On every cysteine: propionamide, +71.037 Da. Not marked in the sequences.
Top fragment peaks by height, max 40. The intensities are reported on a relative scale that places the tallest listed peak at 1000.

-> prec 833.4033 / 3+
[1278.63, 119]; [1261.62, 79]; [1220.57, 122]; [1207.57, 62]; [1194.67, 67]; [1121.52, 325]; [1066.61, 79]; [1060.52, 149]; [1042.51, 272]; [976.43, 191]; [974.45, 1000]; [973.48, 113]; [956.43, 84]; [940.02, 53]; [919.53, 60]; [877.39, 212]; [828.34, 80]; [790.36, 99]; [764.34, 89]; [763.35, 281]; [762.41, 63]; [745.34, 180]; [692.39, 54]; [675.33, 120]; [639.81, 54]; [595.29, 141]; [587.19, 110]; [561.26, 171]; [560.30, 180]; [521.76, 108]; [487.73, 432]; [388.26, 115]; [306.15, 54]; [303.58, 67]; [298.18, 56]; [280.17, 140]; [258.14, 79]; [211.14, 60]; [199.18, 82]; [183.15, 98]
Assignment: GLGM[Oxidation]GMTVPISFAVFPSDDGDLQK
How sure: 0.50
Alternatives: GLGMGM[Oxidation]TVPISFAVFPSDDGDLQK, probability 0.50
Observed mass: 2497.188 Da
Matched peaks (top candidate): {"388.26": "y(3)", "560.30": "y(5)", "675.33": "y(6)", "790.36": "y(7)", "877.39": "y(8)", "974.45": "y(9)", "487.73": "y(9)^2", "1121.52": "y(10)", "561.26": "y(10)^2", "1220.57": "y(11)", "763.35": "b(8)", "973.48": "b(10)", "1060.52": "b(11)", "1278.63": "b(13)", "258.14": "y(2)-17", "956.43": "y(9)-18", "745.34": "b(8)-18", "1042.51": "b(11)-18", "183.15": "internal PI-28", "211.14": "internal PI", "280.17": "internal TVP-18", "298.18": "internal TVP", "306.15": "internal SFA", "587.19": "internal PSDDGD"}

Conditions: Derived from Bos taurus. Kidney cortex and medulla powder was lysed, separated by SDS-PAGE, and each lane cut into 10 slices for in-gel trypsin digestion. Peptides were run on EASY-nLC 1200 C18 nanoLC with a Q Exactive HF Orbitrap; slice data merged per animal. Experimental condition: strain: German Holstein; material: kidney cortex and medulla; medium: total mixed ration, 15% crude protein. Cleaved with trypsin. Source instrument: Q Exactive HF.